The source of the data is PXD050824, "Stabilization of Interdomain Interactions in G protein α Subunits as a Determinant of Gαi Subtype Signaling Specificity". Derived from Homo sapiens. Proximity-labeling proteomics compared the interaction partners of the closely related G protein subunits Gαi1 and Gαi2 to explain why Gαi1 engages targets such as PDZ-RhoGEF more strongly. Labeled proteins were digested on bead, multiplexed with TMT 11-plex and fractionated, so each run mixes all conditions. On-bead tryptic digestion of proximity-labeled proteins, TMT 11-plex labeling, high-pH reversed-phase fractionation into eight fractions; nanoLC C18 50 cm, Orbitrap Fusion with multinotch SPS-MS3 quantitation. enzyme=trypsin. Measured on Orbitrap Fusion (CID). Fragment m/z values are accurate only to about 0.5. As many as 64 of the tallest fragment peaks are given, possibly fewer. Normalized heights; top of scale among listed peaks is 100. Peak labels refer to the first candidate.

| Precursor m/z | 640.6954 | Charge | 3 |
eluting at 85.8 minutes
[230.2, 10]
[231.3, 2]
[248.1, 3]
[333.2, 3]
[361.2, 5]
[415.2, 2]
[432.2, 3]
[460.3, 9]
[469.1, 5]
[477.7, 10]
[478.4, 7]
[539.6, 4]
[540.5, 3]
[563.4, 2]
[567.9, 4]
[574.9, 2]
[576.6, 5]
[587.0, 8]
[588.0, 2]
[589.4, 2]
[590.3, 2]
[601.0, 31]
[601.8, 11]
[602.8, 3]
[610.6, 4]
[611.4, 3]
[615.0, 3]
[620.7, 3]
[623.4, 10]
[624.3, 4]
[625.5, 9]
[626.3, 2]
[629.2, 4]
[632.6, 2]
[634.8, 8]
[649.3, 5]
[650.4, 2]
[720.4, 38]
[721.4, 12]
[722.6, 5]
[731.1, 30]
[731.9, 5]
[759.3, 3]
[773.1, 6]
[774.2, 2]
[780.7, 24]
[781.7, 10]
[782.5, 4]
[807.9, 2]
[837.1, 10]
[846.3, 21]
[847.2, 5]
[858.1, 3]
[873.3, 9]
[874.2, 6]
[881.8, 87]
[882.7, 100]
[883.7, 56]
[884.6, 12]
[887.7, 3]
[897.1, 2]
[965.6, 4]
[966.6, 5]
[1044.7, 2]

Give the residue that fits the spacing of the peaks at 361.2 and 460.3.
Gap of 99.1 observed, consistent with residue mass 99.1 for valine (V).

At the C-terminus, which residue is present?
Lysine, i.e. K.

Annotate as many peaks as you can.
720.4 is y4 | 567.9 is y6(2+) +GK[TMT6plex] | 731.1 is y8(2+) +YY | 780.7 is y9(2+) +V | 361.2 is b1 +[TMT6plex]-M | 460.3 is b2 +V | 601.0 is b6(2+) | 773.1 is b9(2+) +PSC[Carbamidomethyl] | 333.2 is a1 | 432.2 is a2 | 623.4 is y3 or b3 | 721.4 is y4 13C

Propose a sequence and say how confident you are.
- [TMT6plex]-MVYYGK[TMT6plex]PSC[Carbamidomethyl]K[TMT6plex]: 99%